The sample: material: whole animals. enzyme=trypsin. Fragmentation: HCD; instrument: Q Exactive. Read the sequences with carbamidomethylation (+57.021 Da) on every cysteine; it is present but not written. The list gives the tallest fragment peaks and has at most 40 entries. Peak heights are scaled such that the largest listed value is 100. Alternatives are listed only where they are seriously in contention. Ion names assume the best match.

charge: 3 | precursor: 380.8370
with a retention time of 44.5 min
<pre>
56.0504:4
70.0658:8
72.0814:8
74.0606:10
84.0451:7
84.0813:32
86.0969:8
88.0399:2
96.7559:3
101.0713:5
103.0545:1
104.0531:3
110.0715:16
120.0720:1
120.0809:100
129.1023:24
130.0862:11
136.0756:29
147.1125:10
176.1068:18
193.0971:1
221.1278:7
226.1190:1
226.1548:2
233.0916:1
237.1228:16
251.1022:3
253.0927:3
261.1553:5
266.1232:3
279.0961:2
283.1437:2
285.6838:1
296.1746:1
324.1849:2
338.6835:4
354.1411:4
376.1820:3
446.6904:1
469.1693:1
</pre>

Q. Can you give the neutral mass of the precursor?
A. Mass (neutral) 1139.489 Da, computed as (m/z − 1.00728) × 3.

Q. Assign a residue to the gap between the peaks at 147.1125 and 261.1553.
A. A difference of 114.0428 is observed; it matches asparagine (N), residue mass 114.0429.

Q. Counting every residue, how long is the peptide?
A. Residues: 9.

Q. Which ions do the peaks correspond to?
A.
147.1125: y1 +K
74.0606: y1++
261.1553: y2 +N
376.1820: y3 +D
446.6904: y7++
129.1023: y1-H2O
130.0862: y1-NH3
221.1278: a2
251.1022: internal YD-CO
253.0927: internal HD
279.0961: internal YD
354.1411: internal DTH
469.1693: internal DTHD
84.0813: K-NH3 immonium
88.0399: D immonium
110.0715: H immonium
120.0809: F immonium
136.0756: Y immonium

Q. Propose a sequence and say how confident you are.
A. FTYDTHDNK
Certainty: 95%

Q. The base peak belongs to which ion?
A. It is F immonium at m/z 120.0809: the immonium ion of phenylalanine.

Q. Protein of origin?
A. Lysosome-associated membrane glycoprotein 5 (TRIADDRAFT_63491, B3RKY6, Trichoplax adhaerens), residues 170 to 178.

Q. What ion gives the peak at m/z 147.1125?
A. The peak at m/z 147.1125 is the ion y1, which here means the last residue (K), charge 1+.